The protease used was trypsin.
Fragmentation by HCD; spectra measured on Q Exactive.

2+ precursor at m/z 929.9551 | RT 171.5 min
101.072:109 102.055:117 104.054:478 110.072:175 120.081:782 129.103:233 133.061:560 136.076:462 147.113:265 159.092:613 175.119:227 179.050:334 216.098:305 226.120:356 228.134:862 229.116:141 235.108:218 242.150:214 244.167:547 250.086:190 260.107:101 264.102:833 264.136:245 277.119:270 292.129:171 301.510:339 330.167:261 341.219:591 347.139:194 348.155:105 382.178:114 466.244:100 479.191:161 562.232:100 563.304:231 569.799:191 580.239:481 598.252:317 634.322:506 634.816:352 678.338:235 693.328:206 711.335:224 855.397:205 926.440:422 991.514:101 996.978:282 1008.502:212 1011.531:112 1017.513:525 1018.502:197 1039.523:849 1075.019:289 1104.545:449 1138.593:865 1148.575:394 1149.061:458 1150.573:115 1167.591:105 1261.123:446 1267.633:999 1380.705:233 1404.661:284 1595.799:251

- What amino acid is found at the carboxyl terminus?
  N, that is, asparagine.

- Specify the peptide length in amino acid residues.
  18 residues long.

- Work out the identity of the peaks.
  133.061 y1, 264.102 y2, 479.191 y5, 277.119 b2, 348.155 b3, 855.397 b8, 926.440 b9, 1039.523 b10, 1138.593 b11, 569.799 b11++, 1267.633 b12, 634.322 b12++, 1380.705 b13, 1595.799 b16, 1011.531 a10, 216.098 internal SGA, 260.107 internal GAM, 330.167 internal ELS, 347.139 internal SGAM, 102.055 immonium E, 104.054 immonium M, 110.072 immonium H, 120.081 immonium F

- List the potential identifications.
  FEALAAHDALVELSGAMN [firm, 99%]